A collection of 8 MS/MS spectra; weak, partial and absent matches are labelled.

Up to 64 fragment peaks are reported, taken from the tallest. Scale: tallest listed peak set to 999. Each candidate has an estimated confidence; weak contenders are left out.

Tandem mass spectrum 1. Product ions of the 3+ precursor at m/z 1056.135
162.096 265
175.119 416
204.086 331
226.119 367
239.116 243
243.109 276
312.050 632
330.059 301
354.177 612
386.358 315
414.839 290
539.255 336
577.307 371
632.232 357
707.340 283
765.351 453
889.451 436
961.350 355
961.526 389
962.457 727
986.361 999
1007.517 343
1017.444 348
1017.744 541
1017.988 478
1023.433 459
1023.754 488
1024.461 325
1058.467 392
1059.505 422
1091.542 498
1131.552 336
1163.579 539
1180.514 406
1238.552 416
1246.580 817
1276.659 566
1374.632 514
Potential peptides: unknown
Precursor neutral mass: 3165.383 Da

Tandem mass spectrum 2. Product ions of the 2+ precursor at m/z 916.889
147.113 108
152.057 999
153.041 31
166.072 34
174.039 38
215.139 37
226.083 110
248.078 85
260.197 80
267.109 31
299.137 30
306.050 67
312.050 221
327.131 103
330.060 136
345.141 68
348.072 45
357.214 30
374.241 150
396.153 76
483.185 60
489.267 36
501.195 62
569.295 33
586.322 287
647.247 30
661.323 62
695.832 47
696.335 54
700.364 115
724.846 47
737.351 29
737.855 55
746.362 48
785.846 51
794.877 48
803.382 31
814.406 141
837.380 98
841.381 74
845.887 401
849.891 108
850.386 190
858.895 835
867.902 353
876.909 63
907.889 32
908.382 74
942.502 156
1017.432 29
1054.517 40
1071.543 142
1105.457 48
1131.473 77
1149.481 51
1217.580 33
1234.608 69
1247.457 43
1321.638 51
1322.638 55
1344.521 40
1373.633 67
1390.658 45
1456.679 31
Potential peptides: {"[+42.0106]-SNTS[+79.9663]SYEKNNPDNLK": 0.95}
Formula: C72H114N21O33P
Backbone bonds with an ion: 12 of 14
Precursor neutral mass: 1831.763 Da
Peak assignments:
y1: 147.113
y2: 260.197
y3: 374.241
y4: 489.267
y5: 586.322
y6: 700.364
y7: 814.406
y8: 942.502
y9: 1071.543
y10: 1234.608
y11: 1321.638
y11^2: 661.323
b3: 345.141
b10: 1247.457
b11: 1344.521
y3-17: 357.214
y5-17: 569.295
y9-17: 1054.517
y10-17: 1217.580
y12-98: 1390.658
y12-98^2: 695.832
y13-98^2: 746.362
y14-98^2: 803.382
b2-18: 226.083
b3-18: 327.131
b5-98: 501.195
b10-98: 1149.481
parent-98^2: 867.902
parent-18^2: 907.889
parent-17^2: 908.382
y12-98^2 iso1: 696.335
y11 iso1: 1322.638

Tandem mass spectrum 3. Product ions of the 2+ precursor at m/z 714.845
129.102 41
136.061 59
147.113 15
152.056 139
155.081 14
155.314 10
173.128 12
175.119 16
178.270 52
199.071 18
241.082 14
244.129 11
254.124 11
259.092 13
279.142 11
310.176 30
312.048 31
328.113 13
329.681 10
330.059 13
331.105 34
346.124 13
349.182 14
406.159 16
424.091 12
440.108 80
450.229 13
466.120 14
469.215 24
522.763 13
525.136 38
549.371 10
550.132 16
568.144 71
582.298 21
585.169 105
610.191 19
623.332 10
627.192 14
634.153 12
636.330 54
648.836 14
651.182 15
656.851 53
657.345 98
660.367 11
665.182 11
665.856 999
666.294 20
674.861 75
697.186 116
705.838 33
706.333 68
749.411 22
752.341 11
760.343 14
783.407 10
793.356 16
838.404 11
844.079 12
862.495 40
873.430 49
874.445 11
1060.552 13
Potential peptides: {"NRES[+79.9663]LISVTSSR": 0.99}
Formula: C54H98N19O24P
Backbone bonds with an ion: 6 of 11
Precursor neutral mass: 1427.675 Da
Peak assignments:
y1: 175.119
y3: 349.182
y4: 450.229
y6: 636.330
y7: 749.411
y8: 862.495
b6: 793.356
y10-98: 1060.552
b2-17: 254.124
b4-98: 469.215
b5-98: 582.298
parent-98^2: 665.856
parent-18^2: 705.838
parent-17^2: 706.333

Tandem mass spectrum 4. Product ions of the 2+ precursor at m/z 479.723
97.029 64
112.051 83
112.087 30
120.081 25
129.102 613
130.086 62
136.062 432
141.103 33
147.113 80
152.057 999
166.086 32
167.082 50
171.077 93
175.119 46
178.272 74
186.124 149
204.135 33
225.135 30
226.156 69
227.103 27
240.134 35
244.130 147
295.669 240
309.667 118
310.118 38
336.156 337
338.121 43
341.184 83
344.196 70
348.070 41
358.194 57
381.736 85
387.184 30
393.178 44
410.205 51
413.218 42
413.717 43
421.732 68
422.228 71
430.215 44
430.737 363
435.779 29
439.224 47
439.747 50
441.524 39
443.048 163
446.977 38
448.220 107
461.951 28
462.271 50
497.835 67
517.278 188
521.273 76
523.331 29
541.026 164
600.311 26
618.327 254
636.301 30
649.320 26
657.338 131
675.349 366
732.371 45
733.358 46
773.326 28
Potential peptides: {"GKGTPS[+79.9663]FGK": 0.90, "GKGT[+79.9663]PSFGK": 0.10}
Formula: C39H64N11O15P
Backbone bonds with an ion: 4 of 8
Precursor neutral mass: 957.431 Da
Peak assignments under the best match:
y1: 147.113
y2: 204.135
y7: 773.326
b2: 186.124
b4: 344.196
y1-18: 129.102
y1-17: 130.086
y5-98: 517.278
y6-98: 618.327
y6-98^2: 309.667
y7-98: 675.349
b3-18: 225.135
b7-98: 657.338
parent-98^2: 430.737
imm. F: 120.081

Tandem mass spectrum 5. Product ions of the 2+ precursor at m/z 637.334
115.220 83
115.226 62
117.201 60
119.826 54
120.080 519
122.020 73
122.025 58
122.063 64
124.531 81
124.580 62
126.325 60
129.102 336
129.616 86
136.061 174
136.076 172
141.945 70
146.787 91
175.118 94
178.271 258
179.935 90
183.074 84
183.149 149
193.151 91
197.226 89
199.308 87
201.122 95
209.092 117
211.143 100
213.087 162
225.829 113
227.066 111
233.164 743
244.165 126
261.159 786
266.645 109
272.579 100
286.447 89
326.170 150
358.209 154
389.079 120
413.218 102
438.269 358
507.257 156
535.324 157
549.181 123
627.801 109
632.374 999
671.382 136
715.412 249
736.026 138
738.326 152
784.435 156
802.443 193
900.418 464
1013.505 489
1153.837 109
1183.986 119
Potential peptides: {"LFIST[+79.9663]PPPPPK": 0.98}
Formula: C59H93N12O17P
Backbone bonds with an ion: 6 of 10
Precursor neutral mass: 1272.653 Da
Peak assignments:
y2: 244.165
y4: 438.269
y5: 535.324
y6: 632.374
y8: 900.418
y9: 1013.505
y9^2: 507.257
b2: 261.159
y1-18: 129.102
y7-98: 715.412
y7-98^2: 358.209
y8-98: 802.443
a2: 233.164
IS internal: 201.122
imm. F: 120.080

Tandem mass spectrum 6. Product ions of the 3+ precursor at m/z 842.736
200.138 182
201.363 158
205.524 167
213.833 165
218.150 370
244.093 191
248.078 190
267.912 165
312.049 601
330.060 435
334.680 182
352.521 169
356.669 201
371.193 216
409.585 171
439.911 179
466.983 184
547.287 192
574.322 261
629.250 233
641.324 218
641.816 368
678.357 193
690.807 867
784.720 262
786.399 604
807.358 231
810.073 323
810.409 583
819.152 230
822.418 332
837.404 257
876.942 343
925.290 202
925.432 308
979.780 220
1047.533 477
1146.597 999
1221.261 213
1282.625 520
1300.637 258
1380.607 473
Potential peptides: not identified
Precursor neutral mass: 2525.186 Da

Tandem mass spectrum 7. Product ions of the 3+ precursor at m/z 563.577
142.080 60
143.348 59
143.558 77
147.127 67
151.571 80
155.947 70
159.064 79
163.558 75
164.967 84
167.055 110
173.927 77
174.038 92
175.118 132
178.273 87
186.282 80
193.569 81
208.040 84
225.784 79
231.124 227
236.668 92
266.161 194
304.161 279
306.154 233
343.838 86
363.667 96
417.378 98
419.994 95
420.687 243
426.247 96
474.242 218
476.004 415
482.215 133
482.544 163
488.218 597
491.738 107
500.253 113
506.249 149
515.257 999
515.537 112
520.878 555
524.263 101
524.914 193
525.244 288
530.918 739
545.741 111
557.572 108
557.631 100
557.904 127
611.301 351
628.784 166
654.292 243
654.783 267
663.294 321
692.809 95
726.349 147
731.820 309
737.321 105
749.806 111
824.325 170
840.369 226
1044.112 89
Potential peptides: {"KHS[+79.9663]TSLDNDHNNAR": 0.60, "KHSTS[+79.9663]LDNDHNNAR": 0.25, "KHST[+79.9663]SLDNDHNNAR": 0.10}
Precursor neutral mass: 1687.709 Da
Peak assignments under the best match:
y1: 175.118
y4: 474.242
y5: 611.301
y5^2: 306.154
y6^2: 363.667
y7: 840.369
y7^2: 420.687
y11^2: 628.784
y13^3: 520.878
b2: 266.161
y12-98^2: 663.294
y13-98^2: 731.820
parent-98^3: 530.918
parent-18^3: 557.572
parent-17^3: 557.904

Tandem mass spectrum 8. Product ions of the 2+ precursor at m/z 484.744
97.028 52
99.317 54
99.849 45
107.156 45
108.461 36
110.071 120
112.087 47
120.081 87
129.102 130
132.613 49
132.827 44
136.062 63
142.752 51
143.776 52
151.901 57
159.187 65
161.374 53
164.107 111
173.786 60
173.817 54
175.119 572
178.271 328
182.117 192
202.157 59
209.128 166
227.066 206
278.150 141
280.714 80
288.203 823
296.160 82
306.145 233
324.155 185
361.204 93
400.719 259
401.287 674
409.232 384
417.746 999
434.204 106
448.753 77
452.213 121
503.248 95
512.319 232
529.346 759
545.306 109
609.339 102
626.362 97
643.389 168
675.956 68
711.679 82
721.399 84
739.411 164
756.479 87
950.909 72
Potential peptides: no reliable match
Precursor neutral mass: 967.473 Da

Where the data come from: Species in the dataset: Saccharomyces cerevisiae and Homo sapiens. Data acquired on Orbitrap Fusion Lumos.